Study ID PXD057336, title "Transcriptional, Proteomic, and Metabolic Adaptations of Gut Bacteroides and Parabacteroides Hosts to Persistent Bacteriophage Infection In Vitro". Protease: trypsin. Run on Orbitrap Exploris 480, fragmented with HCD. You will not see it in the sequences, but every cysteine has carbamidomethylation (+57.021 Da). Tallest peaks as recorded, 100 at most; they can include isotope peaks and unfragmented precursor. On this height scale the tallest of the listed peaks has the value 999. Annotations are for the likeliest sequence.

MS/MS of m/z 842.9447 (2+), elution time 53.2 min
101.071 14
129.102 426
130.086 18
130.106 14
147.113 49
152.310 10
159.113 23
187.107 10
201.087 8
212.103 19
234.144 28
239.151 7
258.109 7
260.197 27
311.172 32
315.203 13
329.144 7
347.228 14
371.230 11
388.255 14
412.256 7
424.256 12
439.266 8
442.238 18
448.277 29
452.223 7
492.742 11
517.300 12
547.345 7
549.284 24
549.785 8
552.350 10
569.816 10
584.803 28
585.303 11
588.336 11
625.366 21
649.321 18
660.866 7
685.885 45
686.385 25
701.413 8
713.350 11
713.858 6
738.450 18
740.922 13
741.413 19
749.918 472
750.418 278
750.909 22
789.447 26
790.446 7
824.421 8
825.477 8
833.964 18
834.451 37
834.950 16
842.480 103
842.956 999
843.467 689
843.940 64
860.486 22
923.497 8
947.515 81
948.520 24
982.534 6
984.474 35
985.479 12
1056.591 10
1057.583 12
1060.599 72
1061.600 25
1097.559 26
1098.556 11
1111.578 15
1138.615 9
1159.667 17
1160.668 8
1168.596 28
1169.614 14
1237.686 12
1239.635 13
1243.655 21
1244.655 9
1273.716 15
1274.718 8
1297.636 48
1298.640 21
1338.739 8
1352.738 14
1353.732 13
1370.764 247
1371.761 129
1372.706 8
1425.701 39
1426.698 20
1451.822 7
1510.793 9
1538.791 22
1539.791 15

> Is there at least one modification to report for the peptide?
No modifications to list.

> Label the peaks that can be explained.
749.918 → y13^2
129.102 → y1-H2O
750.418 → y13^2 isotope
147.113 → y1
1297.636 → b12
1425.701 → b13
984.474 → b9
584.803 → b11^2
1168.596 → b11
260.197 → y2
1097.559 → b10
549.284 → b10^2
1538.791 → b14
1298.640 → b12 isotope
1243.655 → y11
1426.698 → b13 isotope
649.321 → b12^2
442.238 → b4
130.086 → y1-NH3
1539.791 → b14 isotope
101.071 → imm. Q
130.106 → y1-H2O isotope
388.255 → y3
517.300 → y4
985.479 → b9 isotope
371.230 → y3-NH3
713.350 → b13^2
492.742 → b9^2
588.336 → y5
585.303 → b11^2 isotope
1098.556 → b10 isotope
1510.793 → a14
1244.655 → y11 isotope
549.785 → b10^2 isotope
701.413 → y6
329.144 → int(AEQ)
713.858 → b13^2 isotope

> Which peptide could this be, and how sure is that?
{"ADVRPNTTELAEQIK": "firm"}
Apparently also in the isolation window: SVKPNVISAGNAVTLSK (2+, m/z 842.98): b2 187.107, y2 234.144, b3 315.203, y3 347.228, b4 412.256, y4 448.277, y5 547.345, b6 625.366, b7 738.450, y8 789.447, y9 860.486, y10 947.515, y11 1060.599, b12 1138.615, y12 1159.667, b13 1237.686, y13 1273.716, b14 1338.739, y14 1370.764, b15 1451.822